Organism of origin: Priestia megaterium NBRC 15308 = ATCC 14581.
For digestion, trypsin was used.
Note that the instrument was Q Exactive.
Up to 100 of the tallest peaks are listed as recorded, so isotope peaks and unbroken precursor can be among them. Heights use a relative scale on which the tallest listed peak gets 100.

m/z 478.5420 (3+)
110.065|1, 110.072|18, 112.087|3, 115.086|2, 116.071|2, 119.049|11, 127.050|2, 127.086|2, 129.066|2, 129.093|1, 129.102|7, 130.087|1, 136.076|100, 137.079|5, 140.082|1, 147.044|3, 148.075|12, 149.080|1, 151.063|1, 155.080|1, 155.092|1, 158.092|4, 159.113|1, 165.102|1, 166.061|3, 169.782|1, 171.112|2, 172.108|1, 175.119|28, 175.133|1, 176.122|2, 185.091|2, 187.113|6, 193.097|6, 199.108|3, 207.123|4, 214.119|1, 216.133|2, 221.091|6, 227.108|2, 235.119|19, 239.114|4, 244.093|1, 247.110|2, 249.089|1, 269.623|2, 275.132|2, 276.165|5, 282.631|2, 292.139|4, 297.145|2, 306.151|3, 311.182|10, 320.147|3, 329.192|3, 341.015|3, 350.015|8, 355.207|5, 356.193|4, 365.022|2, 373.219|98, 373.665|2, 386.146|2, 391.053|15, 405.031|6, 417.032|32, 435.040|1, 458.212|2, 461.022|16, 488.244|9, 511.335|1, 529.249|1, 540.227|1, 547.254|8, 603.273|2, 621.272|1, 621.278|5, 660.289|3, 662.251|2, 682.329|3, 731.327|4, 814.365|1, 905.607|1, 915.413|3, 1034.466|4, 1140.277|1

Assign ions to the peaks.
y1 +R at 175.119; y2 +T at 276.165; y3 +P at 373.219; y3(2+) at 187.113; y4 +D at 488.244; y5 +D at 603.273; y6 +G at 660.289; y7 +A at 731.327; b2 +YG at 221.091; y1-17 at 158.092; y3-18 at 355.207; y3-17 at 356.193; y8-64 at 814.365; y9-64 at 915.413; b5-18(2+) at 269.623; a2 at 193.097; int(GP-28) at 127.086; int(AG) at 129.066; int(GP) at 155.080; int(PT-28) at 171.112; int(PT) at 199.108; int(PH-28) at 207.123; int(PH) at 235.119; int(HT) at 239.114; int(AGD) at 244.093; int(TM(ox)) at 249.089; int(GPH) at 292.139; int(HTM(ox)) at 386.146; immonium H at 110.072; immonium R-17 at 112.087; immonium Y at 136.076; immonium Y iso1 at 137.079; y1 iso1 at 176.122

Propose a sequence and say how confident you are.
YGPHTM(ox)AGDDPTR
Chance of being right: 0.99

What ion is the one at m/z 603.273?
The m/z 603.273 peak is y5, meaning the last 5 residues (DDPTR), charge 1+.

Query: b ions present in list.
b2.

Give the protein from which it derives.
Pyruvate dehydrogenase E1 component subunit alpha (pdhA, A0A0B6ALP0), residues 271 to 283.